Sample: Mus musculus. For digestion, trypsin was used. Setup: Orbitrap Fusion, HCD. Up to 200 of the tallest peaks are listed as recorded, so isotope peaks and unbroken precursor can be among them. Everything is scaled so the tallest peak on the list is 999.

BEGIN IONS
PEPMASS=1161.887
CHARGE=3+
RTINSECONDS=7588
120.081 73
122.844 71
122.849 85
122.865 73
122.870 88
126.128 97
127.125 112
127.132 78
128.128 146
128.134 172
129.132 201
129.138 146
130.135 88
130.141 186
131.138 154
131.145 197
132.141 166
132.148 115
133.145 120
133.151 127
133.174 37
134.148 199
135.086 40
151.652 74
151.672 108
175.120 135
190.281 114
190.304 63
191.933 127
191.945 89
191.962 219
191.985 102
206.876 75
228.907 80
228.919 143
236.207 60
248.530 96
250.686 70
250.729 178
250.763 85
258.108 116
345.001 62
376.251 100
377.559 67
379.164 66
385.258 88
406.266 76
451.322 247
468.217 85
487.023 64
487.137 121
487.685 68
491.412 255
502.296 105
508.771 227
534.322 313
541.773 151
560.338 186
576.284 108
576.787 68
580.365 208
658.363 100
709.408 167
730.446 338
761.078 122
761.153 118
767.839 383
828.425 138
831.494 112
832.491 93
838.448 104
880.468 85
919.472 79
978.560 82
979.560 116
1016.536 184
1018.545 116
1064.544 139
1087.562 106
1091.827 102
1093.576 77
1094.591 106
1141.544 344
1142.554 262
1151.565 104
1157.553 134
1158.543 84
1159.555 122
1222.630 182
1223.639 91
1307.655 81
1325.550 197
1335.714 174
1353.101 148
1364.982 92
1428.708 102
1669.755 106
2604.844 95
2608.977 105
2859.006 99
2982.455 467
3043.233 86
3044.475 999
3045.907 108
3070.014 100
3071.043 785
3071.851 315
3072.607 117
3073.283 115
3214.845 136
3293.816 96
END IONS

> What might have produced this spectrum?
[+304.2071]-TQPVTFDEIQEVEEEGVS[+79.9663]PM[+15.9949]EEEK[+304.2071]
Assignment confidence: near certain, 99%
Other possibilities: none found

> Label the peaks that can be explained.
767.839 -> y10^2; 730.446 -> b4; 534.322 -> b2; 451.322 -> y1; 580.365 -> y2; 129.132 -> reporter ion; 134.148 -> reporter ion; 131.145 -> reporter ion; 130.141 -> reporter ion; 1222.630 -> b8; 1335.714 -> b9; 128.134 -> reporter ion; 709.408 -> y3; 132.141 -> reporter ion; 131.138 -> reporter ion; 541.773 -> y6^2; 128.128 -> reporter ion; 129.138 -> reporter ion; 133.151 -> reporter ion; 133.145 -> reporter ion; 1018.545 -> y6-CH4SO; 132.148 -> reporter ion; 127.125 -> reporter ion; 831.494 -> b5; 576.284 -> y7-H3PO4^2; 1151.565 -> y7-H3PO4; 838.448 -> y4; 126.128 -> reporter ion; 832.491 -> b5+i; 1223.639 -> b8+i; 130.135 -> reporter ion; 978.560 -> b6; 1307.655 -> y9-H3PO4; 127.132 -> reporter ion; 406.266 -> b1; 120.081 -> imm F; 576.787 -> y7-H3PO4^2+i

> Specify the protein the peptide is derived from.
Uncharacterized protein C11orf96 homolog (Ag2, Q3UPL5), residues 179 to 202 (other genes whose proteins hold it: 1).

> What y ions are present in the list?
y1, y2, y3, y4, y6 and y10.